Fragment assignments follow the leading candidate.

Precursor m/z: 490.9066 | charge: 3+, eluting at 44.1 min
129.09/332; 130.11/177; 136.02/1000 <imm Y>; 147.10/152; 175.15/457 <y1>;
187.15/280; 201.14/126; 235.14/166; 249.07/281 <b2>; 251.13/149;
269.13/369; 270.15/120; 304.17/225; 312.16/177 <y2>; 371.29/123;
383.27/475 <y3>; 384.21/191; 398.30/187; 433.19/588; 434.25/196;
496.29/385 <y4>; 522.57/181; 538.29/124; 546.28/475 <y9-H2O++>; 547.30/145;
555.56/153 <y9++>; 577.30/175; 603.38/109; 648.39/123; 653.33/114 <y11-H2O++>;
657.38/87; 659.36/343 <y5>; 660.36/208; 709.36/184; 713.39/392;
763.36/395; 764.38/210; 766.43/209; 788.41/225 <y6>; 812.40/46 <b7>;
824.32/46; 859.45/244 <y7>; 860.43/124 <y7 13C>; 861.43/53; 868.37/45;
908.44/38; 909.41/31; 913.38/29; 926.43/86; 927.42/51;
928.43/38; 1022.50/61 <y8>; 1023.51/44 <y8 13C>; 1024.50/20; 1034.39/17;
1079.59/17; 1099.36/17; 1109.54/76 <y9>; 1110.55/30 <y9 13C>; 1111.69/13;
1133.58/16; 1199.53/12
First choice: M[Oxidation]TLSYAEYLAHR
Conf.: confident, 99%
Mods: oxidation on M1
Chemical formula: C65H99N17O20S
Calculated monoisotopic mass: 1469.6973 Da
Mass error: +0.5 ppm
Explained intensity: 42%
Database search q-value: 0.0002
From protein: Nuclear protein AMMECR1 (AMMECR1, Q9Y4X0)
Location: 302-313
Taxon: Homo sapiens

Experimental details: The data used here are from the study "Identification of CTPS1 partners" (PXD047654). The biological source of the sample is Homo sapiens. enzyme=trypsin. Acquisition details: instrument Orbitrap Fusion, fragmentation HCD. The fragment scans are low resolution (about ±0.5 m/z).